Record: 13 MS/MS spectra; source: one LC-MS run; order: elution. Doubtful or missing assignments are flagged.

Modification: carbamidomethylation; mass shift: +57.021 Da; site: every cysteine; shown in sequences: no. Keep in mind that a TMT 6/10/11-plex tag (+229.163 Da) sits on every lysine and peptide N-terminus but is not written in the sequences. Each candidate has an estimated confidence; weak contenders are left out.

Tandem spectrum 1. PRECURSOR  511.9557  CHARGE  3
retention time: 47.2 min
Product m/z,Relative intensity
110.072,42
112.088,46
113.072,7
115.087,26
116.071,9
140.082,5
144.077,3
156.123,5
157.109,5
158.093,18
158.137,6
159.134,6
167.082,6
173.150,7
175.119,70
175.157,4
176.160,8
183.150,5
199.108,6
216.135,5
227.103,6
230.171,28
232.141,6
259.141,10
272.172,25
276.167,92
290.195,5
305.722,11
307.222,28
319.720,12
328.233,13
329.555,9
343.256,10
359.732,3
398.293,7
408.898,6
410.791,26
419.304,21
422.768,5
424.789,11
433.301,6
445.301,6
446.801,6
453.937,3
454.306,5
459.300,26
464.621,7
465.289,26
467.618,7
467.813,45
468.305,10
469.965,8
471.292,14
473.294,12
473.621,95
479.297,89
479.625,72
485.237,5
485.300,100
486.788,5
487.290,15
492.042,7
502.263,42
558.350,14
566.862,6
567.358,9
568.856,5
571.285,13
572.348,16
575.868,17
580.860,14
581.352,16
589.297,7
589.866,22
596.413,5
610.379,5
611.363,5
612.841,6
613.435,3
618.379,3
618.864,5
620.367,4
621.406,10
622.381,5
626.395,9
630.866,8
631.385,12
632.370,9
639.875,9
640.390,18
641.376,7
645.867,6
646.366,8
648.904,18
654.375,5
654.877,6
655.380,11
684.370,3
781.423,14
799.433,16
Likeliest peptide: LRRPLS(ph)PETR
P(correct): 99%
Calculated mass: 1532.8391 Da
Precursor mass error: +4.0 ppm
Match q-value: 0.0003
Taxon: Mus musculus
Ion assignments: 276.167: y2 | 479.297: p-H3PO4+++ | 175.119: y1 | 112.088: immonium R-NH3 | 467.813: b6-H3PO4++ | 502.263: y4 | 230.171: tag ion | 158.093: y1-NH3 | 580.860: b8-H3PO4++ | 781.423: y7-H3PO4 | 571.285: y5-H3PO4 | 328.233: b3++ | 319.720: b3-NH3++ | 631.385: b9-H3PO4++ | 424.789: b5-NH3++ | 343.256: b1 | 259.141: y2-NH3 | 433.301: b5++ | 157.109: y1-H2O | 485.237: y4-NH3 | 684.370: y6-H3PO4

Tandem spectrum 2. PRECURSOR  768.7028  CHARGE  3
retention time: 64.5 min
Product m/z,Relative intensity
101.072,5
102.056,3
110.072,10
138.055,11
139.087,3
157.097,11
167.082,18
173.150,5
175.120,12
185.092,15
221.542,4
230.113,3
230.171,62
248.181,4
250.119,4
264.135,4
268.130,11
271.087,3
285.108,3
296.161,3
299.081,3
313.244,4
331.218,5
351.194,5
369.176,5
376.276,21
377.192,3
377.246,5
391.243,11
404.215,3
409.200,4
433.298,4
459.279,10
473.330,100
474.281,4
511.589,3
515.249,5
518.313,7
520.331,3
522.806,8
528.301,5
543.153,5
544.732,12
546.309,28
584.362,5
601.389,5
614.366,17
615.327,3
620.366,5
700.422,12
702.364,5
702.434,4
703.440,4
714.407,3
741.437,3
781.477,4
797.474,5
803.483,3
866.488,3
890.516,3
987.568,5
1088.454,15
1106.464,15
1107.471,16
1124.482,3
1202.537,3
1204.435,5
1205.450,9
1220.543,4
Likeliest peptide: TQSSS(ph)CEDLPSTTQPK
P(correct): 50%
Alternatives: TQSS(ph)SCEDLPSTTQPK (45%)
The site of the modification is ambiguous.
Taxon: Mus musculus
Ion assignments (best match): 473.330: y2 | 230.171: tag ion | 546.309: b3 | 376.276: y1 | 1107.471: b8-H3PO4 isotope | 1106.464: b8-H3PO4 | 459.279: b2 | 518.313: a3 | 331.218: b1 | 584.362: y3-NH3 | 987.568: y7 | 702.364: b5-H3PO4 | 101.072: immonium Q | 1204.435: b8 | 515.249: internal PSTTQ | 601.389: y3 | 528.301: b3-H2O | 702.434: y4 | 803.483: y5 | 890.516: y6 | 102.056: immonium E | 615.327: b4-H2O

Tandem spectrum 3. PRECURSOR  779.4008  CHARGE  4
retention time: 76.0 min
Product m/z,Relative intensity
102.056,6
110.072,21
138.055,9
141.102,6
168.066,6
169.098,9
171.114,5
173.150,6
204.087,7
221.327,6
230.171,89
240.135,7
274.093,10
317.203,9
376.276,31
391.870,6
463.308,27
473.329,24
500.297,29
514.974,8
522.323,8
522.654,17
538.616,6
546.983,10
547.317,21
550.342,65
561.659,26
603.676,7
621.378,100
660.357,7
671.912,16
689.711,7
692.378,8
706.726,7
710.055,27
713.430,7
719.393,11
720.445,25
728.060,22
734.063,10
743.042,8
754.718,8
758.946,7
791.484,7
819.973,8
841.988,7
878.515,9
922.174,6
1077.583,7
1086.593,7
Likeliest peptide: SIQS(ph)VKTSRDAS(ph)PSSSSAVASSK
P(correct): 15%
Alternatives: SIQSVKTSRDAS(ph)PS(ph)SSSAVASSK (10%); SIQSVKTS(ph)RDAS(ph)PSSSSAVASSK (10%); SIQSVKTSRDAS(ph)PSS(ph)SSAVASSK (10%)
The site of the modification is ambiguous.
Ion assignments (best match): 621.378: y4 | 230.171: tag ion | 550.342: y3 | 376.276: y1 | 463.308: y2 | 720.445: y5 | 878.515: y7 | 317.203: b1 | 791.484: y6

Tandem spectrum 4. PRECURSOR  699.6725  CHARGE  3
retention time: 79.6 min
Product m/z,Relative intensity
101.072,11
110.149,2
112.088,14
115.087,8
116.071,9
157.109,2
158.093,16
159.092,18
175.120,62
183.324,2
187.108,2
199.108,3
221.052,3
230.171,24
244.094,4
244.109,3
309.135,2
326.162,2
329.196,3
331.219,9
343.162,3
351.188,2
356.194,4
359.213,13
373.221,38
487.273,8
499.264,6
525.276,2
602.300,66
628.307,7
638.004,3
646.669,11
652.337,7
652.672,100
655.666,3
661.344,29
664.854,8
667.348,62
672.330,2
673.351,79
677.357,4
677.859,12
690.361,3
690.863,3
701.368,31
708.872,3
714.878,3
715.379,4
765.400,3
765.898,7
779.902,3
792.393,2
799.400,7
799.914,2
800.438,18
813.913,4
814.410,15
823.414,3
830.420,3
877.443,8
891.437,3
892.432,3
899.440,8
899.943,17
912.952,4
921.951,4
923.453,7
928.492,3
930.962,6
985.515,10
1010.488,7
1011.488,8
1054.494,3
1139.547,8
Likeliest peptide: EQDVVQGWRETS(ph)PTR
P(correct): 95%
Calculated mass: 2095.9891 Da
Precursor mass error: +3.1 ppm
Taxon: Mus musculus
Ion assignments: 602.300: b3 | 175.120: y1 | 373.221: y3 | 701.368: b4 | 230.171: tag ion | 800.438: b5 | 159.092: immonium W | 158.093: y1-NH3 | 112.088: immonium R-NH3 | 359.213: b1 | 101.072: immonium Q | 985.515: b7 | 331.219: a1 | 487.273: b2 | 356.194: y3-NH3 | 813.913: b12-H3PO4++ | 912.952: b14-H3PO4++ | 928.492: b6 | 343.162: internal QDV | 672.330: y6-H3PO4 | 157.109: y1-H2O

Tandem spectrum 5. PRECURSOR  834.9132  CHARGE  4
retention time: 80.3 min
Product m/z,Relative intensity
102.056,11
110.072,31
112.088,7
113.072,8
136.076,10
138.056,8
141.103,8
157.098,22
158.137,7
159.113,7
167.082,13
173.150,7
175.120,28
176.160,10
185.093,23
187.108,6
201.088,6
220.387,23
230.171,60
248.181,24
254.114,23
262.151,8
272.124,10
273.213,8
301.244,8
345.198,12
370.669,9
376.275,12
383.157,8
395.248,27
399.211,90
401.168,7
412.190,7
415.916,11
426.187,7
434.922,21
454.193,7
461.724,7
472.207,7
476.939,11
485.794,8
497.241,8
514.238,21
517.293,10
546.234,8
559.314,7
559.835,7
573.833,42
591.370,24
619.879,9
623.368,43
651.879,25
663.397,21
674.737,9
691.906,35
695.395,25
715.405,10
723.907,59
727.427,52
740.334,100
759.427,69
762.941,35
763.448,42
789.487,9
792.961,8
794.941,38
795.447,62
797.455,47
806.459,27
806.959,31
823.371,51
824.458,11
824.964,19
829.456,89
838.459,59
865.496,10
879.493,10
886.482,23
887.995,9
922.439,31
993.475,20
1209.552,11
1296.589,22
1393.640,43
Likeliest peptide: DSKPM(ox)LVGSGAASVAPSSEAVT(ph)PEDHSR
P(correct): 99%
Calculated mass: 3335.6110 Da
Precursor mass error: +3.8 ppm
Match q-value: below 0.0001
Taxon: Mus musculus
Ion assignments: 740.334: y6 | 399.211: y3 | 829.456: b13-H2O++ | 759.427: b11++ | 795.447: b12++ isotope | 230.171: tag ion | 838.459: b13++ | 723.907: b10++ | 823.371: y7-H3PO4 | 1393.640: y13-H3PO4 | 623.368: b7++ | 573.833: b6++ | 794.941: b12++ | 110.072: immonium H | 922.439: y8-H3PO4 | 175.120: y1 | 395.248: b3++ | 651.879: b8++ | 695.395: b9++ | 254.114: internal PSS-H2O | 185.093: internal PS | 157.098: internal VG | 1296.589: y12-H3PO4 | 514.238: y4 | 993.475: y9-H3PO4 | 167.082: internal PS-H2O | 345.198: b1 | 1209.552: y11-H3PO4 | 102.056: immonium E | 517.293: b5++ | 272.124: internal PSS | 887.995: b14++ | 789.487: b3 | 370.669: y6++ | 262.151: y2 | 546.234: y9++ | 497.241: y9-H3PO4++ | 472.207: internal PSSEA | 401.168: internal PSSE | 412.190: y7-H3PO4++ | 461.724: y8-H3PO4++ | 112.088: immonium R-NH3 | 159.113: internal SV-CO | 187.108: internal SV | 201.088: internal EA

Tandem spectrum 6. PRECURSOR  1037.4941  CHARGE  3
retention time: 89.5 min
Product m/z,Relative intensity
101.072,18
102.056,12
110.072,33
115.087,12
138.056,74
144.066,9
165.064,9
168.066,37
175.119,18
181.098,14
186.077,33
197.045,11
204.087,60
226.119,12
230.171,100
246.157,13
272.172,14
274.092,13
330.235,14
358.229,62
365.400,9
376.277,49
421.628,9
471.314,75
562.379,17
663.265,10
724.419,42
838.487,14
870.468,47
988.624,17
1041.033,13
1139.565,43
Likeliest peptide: QIPSS(ph)PLQQPAS(ph)PNHPGDSPLPTEAR
P(correct): 75%
Alternatives: QIPS(ph)SPLQQPAS(ph)PNHPGDSPLPTEAR (15%)
The site of the modification is ambiguous.
Taxon: Mus musculus
Ion assignments (best match): 230.171: tag ion | 471.314: b2 | 358.229: b1 | 870.468: y8 | 1139.565: y11 | 724.419: b5-H3PO4 | 110.072: immonium H | 175.119: y1 | 101.072: immonium Q | 330.235: a1 | 246.157: y2 | 102.056: immonium E

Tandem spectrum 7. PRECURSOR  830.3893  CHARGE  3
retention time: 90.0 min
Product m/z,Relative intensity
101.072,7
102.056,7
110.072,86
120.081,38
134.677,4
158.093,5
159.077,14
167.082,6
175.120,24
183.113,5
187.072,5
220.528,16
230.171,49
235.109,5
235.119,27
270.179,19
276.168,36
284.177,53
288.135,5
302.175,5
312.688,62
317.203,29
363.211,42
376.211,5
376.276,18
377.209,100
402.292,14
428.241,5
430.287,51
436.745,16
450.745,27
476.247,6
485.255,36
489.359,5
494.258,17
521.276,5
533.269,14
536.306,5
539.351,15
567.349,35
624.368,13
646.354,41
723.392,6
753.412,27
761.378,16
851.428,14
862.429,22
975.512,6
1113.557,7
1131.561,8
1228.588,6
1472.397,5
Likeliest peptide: SLHGEFSASDSS(ph)LTDIQETR
P(correct): 45%
Alternatives: SLHGEFSASDS(ph)SLTDIQETR (40%); SLHGEFS(ph)ASDSSLTDIQETR (5%); SLHGEFSAS(ph)DSSLTDIQETR (5%)
The site of the modification is ambiguous.
Taxon: Mus musculus
Ion assignments (best match): 377.209: b5++ | 110.072: immonium H | 312.688: b4++ | 284.177: b3++ | 430.287: b2 | 230.171: tag ion | 646.354: y5 | 120.081: immonium F | 276.168: y2 | 485.255: b7-H2O++ | 567.349: b3 | 317.203: b1 | 450.745: b6++ | 753.412: b5 | 175.120: y1 | 862.429: y7 | 494.258: b7++ | 761.378: y6 | 539.351: a3 | 159.077: internal SA | 402.292: a2 | 533.269: y4 | 624.368: b4 | 1131.561: y10-H3PO4 | 102.056: immonium E | 101.072: immonium Q | 975.512: y8 | 158.093: y1-NH3 | 235.109: internal FS | 187.072: internal GE

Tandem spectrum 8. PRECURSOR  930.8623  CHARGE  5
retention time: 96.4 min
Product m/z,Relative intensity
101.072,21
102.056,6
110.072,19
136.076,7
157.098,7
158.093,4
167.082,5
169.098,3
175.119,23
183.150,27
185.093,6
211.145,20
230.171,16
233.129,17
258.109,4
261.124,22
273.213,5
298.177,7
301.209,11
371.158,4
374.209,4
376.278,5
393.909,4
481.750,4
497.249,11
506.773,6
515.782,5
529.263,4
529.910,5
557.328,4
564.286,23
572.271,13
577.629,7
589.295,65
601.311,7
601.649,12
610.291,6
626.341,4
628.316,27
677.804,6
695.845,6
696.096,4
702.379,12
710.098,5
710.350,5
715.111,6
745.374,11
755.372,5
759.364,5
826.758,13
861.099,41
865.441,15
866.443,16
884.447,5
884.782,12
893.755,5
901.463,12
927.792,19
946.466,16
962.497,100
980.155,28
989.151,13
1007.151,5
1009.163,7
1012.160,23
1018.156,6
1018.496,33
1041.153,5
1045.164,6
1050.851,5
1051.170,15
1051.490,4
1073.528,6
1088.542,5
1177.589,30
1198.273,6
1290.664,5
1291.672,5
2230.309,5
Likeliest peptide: AQQS(ph)TERDGAPHLQAPPRPSEDAEGQSPLLSQPYIPSTER
P(correct): 75%
Alternatives: AQQST(ph)ERDGAPHLQAPPRPSEDAEGQSPLLSQPYIPSTER (15%)
The site of the modification is ambiguous.
Taxon: Mus musculus
Ion assignments (best match): 962.497: y8 | 589.295: y5 | 1177.589: y10 | 628.316: b10-H3PO4++ | 183.150: internal PL-CO | 564.286: b8-H3PO4++ | 175.119: y1 | 261.124: internal PY | 101.072: immonium Q | 211.145: internal PL | 110.072: immonium H | 233.129: internal PY-CO | 230.171: tag ion | 866.443: y7 isotope | 865.441: y7 | 572.271: y5-NH3 | 901.463: b15-H3PO4++ | 702.379: y6 | 301.209: b1 | 745.374: b12-H3PO4++ | 298.177: internal SPL | 157.098: internal PS-CO | 136.076: immonium Y | 506.773: b7-H3PO4++ | 185.093: internal PS | 1073.528: y9-NH3 | 102.056: immonium E | 610.291: b14+++ | 1291.672: y11 isotope | 167.082: internal PS-H2O | 529.910: b12+++ | 273.213: a1 | 1290.664: y11 | 626.341: b4-H3PO4 | 158.093: y1-NH3 | 557.328: b3 | 374.209: internal PYI | 481.750: y8++ | 258.109: internal AEG | 169.098: internal AP

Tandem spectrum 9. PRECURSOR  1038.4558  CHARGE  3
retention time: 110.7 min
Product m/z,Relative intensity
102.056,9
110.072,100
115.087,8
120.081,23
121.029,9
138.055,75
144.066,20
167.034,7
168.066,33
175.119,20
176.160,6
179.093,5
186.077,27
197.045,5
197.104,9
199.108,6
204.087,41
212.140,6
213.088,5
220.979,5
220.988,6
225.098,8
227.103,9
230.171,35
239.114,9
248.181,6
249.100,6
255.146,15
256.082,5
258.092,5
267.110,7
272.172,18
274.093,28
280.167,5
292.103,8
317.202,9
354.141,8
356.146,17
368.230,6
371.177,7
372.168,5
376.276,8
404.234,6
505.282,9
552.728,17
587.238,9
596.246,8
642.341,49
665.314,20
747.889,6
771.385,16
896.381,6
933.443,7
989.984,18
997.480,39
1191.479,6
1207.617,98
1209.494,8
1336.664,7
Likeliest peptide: SSTCS(ph)SGEDSVFSHEPLPEEPCLPR
P(correct): 60%
Alternatives: SSTCSS(ph)GEDSVFSHEPLPEEPCLPR (35%)
The site of the modification is ambiguous.
Taxon: Mus musculus
Ion assignments (best match): 110.072: immonium H | 1207.617: y10 | 642.341: y5 | 997.480: y8 | 230.171: tag ion | 120.081: immonium F | 175.119: y1 | 665.314: b4 | 272.172: y2 | 356.146: internal PEE | 771.385: y6 | 255.146: y2-NH3 | 505.282: b3 | 317.202: b1 | 239.114: internal HE-CO | 102.056: immonium E | 227.103: internal EP | 197.104: internal SH-CO | 1209.494: b10-H3PO4 | 225.098: internal SH | 354.141: internal SHE | 267.110: internal HE | 1336.664: y11 | 371.177: internal PCL | 199.108: internal EP-CO | 404.234: b2 | 249.100: internal HE-H2O | 368.230: y3-NH3 | 372.168: internal FSH | 258.092: internal PC

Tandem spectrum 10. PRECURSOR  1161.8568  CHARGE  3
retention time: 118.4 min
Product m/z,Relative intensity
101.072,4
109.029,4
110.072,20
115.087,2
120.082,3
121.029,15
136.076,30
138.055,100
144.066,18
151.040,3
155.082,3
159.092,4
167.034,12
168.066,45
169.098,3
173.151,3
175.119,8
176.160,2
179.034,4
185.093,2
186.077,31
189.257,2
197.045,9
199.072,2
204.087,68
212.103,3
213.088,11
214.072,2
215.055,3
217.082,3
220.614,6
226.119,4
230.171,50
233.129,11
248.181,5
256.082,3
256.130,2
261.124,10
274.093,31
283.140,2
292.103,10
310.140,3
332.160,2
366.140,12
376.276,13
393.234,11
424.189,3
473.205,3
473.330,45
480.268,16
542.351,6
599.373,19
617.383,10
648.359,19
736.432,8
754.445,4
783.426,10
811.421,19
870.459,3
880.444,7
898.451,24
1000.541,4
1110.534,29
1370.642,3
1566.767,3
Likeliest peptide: YSPAYSPDPYYASESEYWTYHGS(ph)PK
P(correct): 45%
Alternatives: YSPAYSPDPYYASESEYWT(ph)YHGSPK (30%); YSPAYSPDPYYASESEY(ph)WTYHGSPK (5%); YSPAYSPDPYYASES(ph)EYWTYHGSPK (5%)
The site of the modification is ambiguous.
Taxon: Mus musculus
Ion assignments (best match): 230.171: tag ion | 473.330: y2 | 136.076: immonium Y | 1110.534: b8 | 898.451: b6 | 110.072: immonium H | 648.359: b4 | 811.421: b5 | 599.373: y4-H3PO4 | 480.268: b2 | 376.276: y1 | 393.234: b1 | 783.426: a5 | 736.432: y5-H3PO4 | 880.444: b6-H2O | 542.351: y3-H3PO4 | 1000.541: y7-H3PO4 | 159.092: immonium W | 870.459: a6 | 473.205: internal PDPY | 1370.642: b10 | 310.140: internal PDP | 424.189: internal PYY | 332.160: internal PAY | 256.130: internal SPA

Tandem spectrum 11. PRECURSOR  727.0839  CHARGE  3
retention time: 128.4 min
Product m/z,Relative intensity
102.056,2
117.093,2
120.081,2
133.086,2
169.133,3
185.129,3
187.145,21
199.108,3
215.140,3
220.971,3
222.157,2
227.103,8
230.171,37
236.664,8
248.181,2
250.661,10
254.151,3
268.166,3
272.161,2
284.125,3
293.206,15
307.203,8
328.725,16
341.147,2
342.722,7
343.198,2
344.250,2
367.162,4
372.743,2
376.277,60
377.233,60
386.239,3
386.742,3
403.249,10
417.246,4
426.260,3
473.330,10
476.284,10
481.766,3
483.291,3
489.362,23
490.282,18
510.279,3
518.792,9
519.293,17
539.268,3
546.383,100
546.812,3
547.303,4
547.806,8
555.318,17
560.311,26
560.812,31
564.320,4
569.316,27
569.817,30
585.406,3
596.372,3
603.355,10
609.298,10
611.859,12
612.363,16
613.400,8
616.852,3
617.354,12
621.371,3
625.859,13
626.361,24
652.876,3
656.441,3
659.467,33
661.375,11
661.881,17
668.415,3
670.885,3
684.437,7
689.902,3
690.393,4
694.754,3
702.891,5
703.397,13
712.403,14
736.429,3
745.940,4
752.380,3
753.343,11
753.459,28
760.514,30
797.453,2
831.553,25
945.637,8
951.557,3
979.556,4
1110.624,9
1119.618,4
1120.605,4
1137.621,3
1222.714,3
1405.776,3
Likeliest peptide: RNLAS(ph)PEGTLATLGLK
P(correct): 99%
Calculated mass: 2178.2179 Da
Precursor mass error: +5.5 ppm
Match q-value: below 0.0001
Taxon: Mus musculus
Ion assignments: 546.383: y3 | 377.233: b5-H3PO4++ | 376.277: y1 | 230.171: tag ion | 659.467: y4 | 569.817: b9-H3PO4++ isotope | 760.514: y5 | 753.459: b5-H3PO4 | 569.316: b9-H3PO4++ | 831.553: y6 | 489.362: y2 | 187.145: internal TL-CO | 490.282: b7-H3PO4++ | 661.881: b11-H3PO4++ isotope | 625.859: b10-H3PO4++ | 661.375: b11-H3PO4++ | 250.661: b2++ | 609.298: b9-H2O++ | 518.792: b8-H3PO4++ | 307.203: b3++ | 227.103: internal PE | 613.400: b3 | 342.722: b4++ | 684.437: b4 | 979.556: b7-H3PO4 | 752.380: b12-NH3++ | 284.125: internal PEG | 585.406: a3 | 1137.621: b9-H3PO4 | 596.372: b3-NH3 | 254.151: internal GTL-H2O | 215.140: internal TL | 483.291: b2-NH3 | 185.129: internal LA | 539.268: b7++ | 656.441: a4 | 199.108: internal PE-CO | 272.161: internal GTL | 343.198: internal GTLA | 102.056: immonium E

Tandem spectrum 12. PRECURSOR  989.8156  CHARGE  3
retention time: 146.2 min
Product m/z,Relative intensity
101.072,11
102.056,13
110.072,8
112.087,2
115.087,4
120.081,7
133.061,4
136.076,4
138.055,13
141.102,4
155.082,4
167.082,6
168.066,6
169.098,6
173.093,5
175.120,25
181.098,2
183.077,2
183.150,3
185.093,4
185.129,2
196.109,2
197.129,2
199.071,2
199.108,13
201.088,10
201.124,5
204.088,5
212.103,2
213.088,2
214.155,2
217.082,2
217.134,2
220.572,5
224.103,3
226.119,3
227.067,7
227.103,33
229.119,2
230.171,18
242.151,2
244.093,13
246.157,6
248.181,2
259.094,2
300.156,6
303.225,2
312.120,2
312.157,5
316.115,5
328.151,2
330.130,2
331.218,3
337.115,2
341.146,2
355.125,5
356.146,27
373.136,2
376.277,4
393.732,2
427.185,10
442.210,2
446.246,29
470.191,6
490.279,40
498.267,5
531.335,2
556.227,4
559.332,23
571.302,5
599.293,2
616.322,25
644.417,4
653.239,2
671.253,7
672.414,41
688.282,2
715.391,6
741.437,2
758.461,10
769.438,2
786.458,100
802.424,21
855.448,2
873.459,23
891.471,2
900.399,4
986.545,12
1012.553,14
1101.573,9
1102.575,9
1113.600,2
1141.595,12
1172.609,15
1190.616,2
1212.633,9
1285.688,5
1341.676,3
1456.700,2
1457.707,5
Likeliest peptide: TDLLNPEEAEDQLADIASVGS(ph)PFAR
P(correct): 99%
Calculated mass: 2966.4113 Da
Precursor mass error: +4.6 ppm
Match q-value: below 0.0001
Taxon: Mus musculus
Ion assignments: 786.458: b5 | 672.414: b4 | 490.279: y4 | 227.103: internal PE | 446.246: b2 | 356.146: internal PEE | 616.322: y6-H3PO4 | 175.120: y1 | 873.459: y9-H3PO4 | 559.332: b3 | 802.424: y8-H3PO4 | 230.171: tag ion | 1172.609: y12-H3PO4 | 1012.553: b7 | 199.108: internal PE-CO | 102.056: immonium E | 244.093: internal DQ | 986.545: y10-H3PO4 | 1141.595: b8 | 101.072: immonium Q | 427.185: internal PEEA | 758.461: a5 | 201.088: internal EA | 1102.575: y11-H3PO4 isotope | 1101.573: y11-H3PO4 | 1212.633: b9 | 671.253: internal PEEAED | 120.081: immonium F | 246.157: y2 | 300.156: internal LAD | 715.391: y7-H3PO4 | 470.191: internal NPEE | 201.124: internal DL-CO | 355.125: internal EDQ-H2O | 1285.688: y13-H3PO4 | 316.115: internal AED | 173.093: internal EA-CO | 900.399: y8 | 556.227: internal PEEAE | 644.417: a4 | 331.218: b1 | 1341.676: b10 | 341.146: internal NPE | 183.077: internal EA-H2O | 312.120: internal EEA-H2O | 112.087: immonium R-NH3 | 531.335: a3 | 259.094: internal EE | 330.130: internal EEA | 212.103: internal NP | 1456.700: b11 | 373.136: internal EDQ | 303.225: a1 | 242.151: internal QL | 1113.600: a8 | 214.155: internal QL-CO | 185.129: internal LA | 229.119: internal DL | 769.438: b5-NH3

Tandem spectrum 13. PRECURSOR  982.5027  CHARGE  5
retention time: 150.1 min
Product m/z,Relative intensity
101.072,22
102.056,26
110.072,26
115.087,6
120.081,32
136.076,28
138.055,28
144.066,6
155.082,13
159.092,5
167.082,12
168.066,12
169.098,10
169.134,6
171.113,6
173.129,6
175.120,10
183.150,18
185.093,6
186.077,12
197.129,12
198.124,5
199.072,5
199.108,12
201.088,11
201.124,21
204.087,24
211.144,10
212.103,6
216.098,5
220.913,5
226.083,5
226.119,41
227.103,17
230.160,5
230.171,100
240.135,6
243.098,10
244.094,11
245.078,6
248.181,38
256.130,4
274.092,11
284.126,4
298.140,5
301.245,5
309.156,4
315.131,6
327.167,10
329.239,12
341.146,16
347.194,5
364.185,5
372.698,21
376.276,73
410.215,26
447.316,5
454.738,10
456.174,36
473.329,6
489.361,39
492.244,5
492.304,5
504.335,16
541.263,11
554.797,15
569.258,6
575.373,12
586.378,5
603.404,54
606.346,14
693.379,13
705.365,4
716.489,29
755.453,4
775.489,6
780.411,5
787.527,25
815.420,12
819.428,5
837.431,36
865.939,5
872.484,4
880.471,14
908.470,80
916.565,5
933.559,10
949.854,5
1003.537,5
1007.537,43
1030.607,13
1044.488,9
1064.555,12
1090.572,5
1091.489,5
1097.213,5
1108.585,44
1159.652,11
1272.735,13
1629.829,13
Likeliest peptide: VYNSSGAVTPQDDLAEFSSKLS(ph)PQM(ox)TQSLLENEALNLK
P(correct): 50%
Alternatives: VYNSSGAVTPQDDLAEFS(ph)SKLSPQM(ox)TQSLLENEALNLK (10%); VYNSSGAVTPQDDLAEFSS(ph)KLSPQM(ox)TQSLLENEALNLK (10%); VYNSSGAVTPQDDLAEFSSKLSPQM(ox)TQS(ph)LLENEALNLK (10%)
The site of the modification is ambiguous.
Taxon: Mus musculus
Ion assignments (best match): 230.171: tag ion | 908.470: b7 | 376.276: y1 | 603.404: y3 | 1108.585: b9 | 1007.537: b8 | 489.361: y2 | 837.431: b6 | 456.174: internal PQDD | 120.081: immonium F | 716.489: y4 | 136.076: immonium Y | 102.056: immonium E | 787.527: y5 | 101.072: immonium Q | 341.146: internal PQD | 606.346: b3 | 880.471: a7 | 1272.735: y9 | 1030.607: y7 | 693.379: b4 | 329.239: b1 | 1159.652: y8 | 327.167: internal TPQ | 569.258: internal PQDDL | 315.131: internal NEA | 780.411: b5 | 216.098: internal SGA | 492.304: b2 | 586.378: y3-NH3 | 819.428: b6-H2O | 1090.572: b9-H2O | 301.245: a1 | 916.565: y6 | 309.156: internal TPQ-H2O

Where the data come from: The origin of the sample is Mus musculus. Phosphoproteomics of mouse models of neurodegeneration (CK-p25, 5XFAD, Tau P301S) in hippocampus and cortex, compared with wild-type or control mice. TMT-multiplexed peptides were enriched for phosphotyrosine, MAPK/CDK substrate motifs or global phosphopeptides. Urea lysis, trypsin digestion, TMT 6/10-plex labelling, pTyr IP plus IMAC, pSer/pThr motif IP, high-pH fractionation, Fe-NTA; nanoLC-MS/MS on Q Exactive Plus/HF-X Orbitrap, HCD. The peptides come from proteins digested with trypsin. The data were collected using HCD fragmentation.